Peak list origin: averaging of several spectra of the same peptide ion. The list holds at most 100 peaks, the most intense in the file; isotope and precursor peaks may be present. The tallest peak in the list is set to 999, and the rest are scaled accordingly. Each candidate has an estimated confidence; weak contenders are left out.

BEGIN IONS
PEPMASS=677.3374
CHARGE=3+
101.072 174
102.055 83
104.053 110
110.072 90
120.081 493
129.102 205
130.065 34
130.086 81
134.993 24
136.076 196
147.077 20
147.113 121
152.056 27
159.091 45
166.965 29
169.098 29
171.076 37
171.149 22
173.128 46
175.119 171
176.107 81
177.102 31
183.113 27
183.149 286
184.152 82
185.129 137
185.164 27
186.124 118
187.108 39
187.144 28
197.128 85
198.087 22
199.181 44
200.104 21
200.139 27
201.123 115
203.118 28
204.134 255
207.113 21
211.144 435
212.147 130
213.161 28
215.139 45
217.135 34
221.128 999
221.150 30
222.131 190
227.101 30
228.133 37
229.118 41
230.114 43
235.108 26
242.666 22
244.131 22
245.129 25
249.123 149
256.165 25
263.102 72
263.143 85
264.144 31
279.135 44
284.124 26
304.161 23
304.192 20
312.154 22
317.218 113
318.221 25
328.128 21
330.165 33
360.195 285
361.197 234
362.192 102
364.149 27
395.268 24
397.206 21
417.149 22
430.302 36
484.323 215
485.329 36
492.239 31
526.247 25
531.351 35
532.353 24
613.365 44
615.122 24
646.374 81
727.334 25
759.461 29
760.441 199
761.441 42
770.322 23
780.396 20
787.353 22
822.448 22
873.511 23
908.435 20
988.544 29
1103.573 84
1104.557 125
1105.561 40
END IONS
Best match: FDVHTNAEQN(deam)LFEPIVR (0.80); else FDVHTN(deam)AEQNLFEPIVR (0.10)
These differ only in where the modification sits.
Fragment annotation (first sequence):
120.081,F immonium
484.323,y4
760.441,y6
101.072,Q immonium
175.119,y1
110.072,H immonium
102.055,E immonium
263.102,b2
613.365,y5
761.441,y6 iso1
485.329,y4 iso1
988.544,y8
235.108,a2
873.511,y7
242.666,y4 2+

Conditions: The sample under study is from Escherichia coli. Dissociation method: HCD.